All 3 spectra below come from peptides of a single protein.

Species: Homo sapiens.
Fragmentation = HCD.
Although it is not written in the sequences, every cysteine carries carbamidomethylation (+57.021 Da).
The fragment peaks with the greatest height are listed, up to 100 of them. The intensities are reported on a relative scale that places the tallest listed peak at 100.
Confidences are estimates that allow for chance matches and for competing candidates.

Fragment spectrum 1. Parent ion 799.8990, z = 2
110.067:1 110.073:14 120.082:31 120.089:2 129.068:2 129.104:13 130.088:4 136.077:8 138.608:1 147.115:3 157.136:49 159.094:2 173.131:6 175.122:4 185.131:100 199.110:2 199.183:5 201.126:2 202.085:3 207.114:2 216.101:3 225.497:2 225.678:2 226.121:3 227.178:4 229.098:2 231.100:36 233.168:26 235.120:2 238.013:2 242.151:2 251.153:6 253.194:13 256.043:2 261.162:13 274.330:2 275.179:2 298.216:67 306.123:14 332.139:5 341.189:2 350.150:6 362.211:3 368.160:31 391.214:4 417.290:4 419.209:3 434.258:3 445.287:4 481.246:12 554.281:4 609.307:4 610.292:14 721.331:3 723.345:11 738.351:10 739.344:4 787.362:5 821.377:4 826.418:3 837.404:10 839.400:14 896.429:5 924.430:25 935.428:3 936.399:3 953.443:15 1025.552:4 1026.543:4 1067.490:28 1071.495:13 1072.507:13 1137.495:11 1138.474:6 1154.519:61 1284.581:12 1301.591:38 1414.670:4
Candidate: ALLFSNNTQELHPD (prob. 99%)
Identified fragments:
immonium H 110.07
immonium F 120.08
a2 157.14
b2 185.13
int LL-28 199.18
int SN 202.09
int NT 216.10
int LL 227.18
int NN 229.10
y2 231.10
int LF-28 233.17
int HP 235.12
int LH 251.15
int LF 261.16
b3 298.22
y3-18 350.15
y3 368.16
a4 417.29
b4 445.29
y4 481.25
y5 610.29
y6 738.35
y7 839.40
y8-18 935.43
y8 953.44
y9 1067.49
y10-17 1137.50
y10 1154.52
y11 1301.59
y12 1414.67

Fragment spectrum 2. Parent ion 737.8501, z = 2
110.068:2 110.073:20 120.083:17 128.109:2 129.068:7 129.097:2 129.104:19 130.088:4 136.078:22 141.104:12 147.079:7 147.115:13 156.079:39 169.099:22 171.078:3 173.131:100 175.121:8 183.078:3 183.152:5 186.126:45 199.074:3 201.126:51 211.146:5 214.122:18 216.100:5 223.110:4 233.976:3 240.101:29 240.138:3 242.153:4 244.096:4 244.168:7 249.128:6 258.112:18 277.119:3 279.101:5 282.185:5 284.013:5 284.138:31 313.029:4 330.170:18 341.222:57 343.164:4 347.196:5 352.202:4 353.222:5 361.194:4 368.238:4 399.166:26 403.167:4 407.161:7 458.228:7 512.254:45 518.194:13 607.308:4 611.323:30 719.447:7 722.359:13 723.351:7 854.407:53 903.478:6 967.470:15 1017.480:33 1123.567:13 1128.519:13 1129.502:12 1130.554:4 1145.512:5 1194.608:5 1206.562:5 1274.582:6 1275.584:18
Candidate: SLEQYDQVLDGAH (prob. 99%)
Identified fragments:
immonium H 110.07
int GA 129.07
immonium Y 136.08
y1 156.08
a2 173.13
b2 201.13
int DQ-28 216.10
int EQ-18 240.10
int DQ 244.10
int EQ 258.11
int YD 279.10
y3 284.14
b3 330.17
int QVL 341.22
int DQV 343.16
y7-18(2+) 361.19
y4 399.17
int QYD 407.16
b4 458.23
y5 512.25
y6 611.32
y7-17 722.36
y8 854.41
y9 1017.48
y10-17 1128.52
y11 1274.58

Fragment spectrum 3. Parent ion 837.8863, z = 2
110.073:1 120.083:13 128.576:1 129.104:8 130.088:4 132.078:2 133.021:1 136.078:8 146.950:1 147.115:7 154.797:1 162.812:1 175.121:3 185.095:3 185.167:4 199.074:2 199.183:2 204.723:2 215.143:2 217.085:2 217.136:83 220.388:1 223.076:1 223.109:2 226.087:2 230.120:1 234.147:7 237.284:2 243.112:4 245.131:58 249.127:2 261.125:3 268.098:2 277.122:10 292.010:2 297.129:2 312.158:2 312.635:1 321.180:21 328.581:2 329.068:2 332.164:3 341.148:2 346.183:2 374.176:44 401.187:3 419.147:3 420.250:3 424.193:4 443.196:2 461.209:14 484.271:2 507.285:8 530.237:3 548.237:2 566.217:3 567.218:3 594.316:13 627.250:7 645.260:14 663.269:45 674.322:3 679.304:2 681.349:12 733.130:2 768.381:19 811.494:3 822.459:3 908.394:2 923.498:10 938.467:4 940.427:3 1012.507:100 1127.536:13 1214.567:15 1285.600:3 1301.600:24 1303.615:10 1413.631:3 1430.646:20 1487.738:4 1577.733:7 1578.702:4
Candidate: PFESSDPFSSSSVSSK (prob. 99%)
Identified fragments:
immonium F 120.08
y1-18 129.10
y1-17 130.09
y1 147.12
int ES-18 199.07
int ES 217.09
a2 217.14
y2 234.15
b2 245.13
int FE-28 249.13
int FE 277.12
y3 321.18
int PFS 332.16
a3 346.18
b3 374.18
int ESSD 419.15
y4 420.25
b4-18 443.20
b4 461.21
y5 507.29
b5 548.24
y6 594.32
b6-18 645.26
b6 663.27
y7 681.35
y8 768.38
y10 1012.51
y11 1127.54
y12 1214.57
y13 1301.60
y14 1430.65

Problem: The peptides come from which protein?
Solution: Epidermal growth factor receptor substrate 15-like 1 (EPS15L1, Q9UBC2).

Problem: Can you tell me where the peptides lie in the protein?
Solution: SLEQYDQVLDGAH (560-572), ALLFSNNTQELHPD (605-618), PFESSDPFSSSSVSSK (704-719).

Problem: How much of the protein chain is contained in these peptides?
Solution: 5%, that is 43 of 864 residues.